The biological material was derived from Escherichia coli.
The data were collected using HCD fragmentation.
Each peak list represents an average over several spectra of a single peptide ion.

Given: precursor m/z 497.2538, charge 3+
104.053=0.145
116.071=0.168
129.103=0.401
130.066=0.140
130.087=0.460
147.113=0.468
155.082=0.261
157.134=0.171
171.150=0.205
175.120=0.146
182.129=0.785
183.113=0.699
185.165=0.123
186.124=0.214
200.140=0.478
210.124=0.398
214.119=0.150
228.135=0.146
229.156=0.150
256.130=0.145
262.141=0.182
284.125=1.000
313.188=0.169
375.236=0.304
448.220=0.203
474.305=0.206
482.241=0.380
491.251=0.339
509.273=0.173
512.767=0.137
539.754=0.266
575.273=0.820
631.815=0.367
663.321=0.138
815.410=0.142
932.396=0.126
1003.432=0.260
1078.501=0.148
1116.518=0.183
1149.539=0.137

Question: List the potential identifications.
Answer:
#1 QVIADMLRDWDK: 0.99

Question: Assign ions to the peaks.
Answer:
* 104.05 = M immonium
* 129.10 = y1-18
* 130.09 = y1-17
* 147.11 = y1
* 200.14 = a2
* 210.12 = b2-18
* 228.14 = b2
* 262.14 = y2
* 448.22 = y3
* 482.24 = y7(2+)
* 491.25 = parent-18(3+)
* 509.27 = b5-18
* 512.77 = b9-18(2+)
* 539.75 = y8(2+)
* 575.27 = y9(2+)
* 631.82 = y10(2+)
* 663.32 = b11-18(2+)
* 815.41 = y6-17
* 1078.50 = y8
* 1149.54 = y9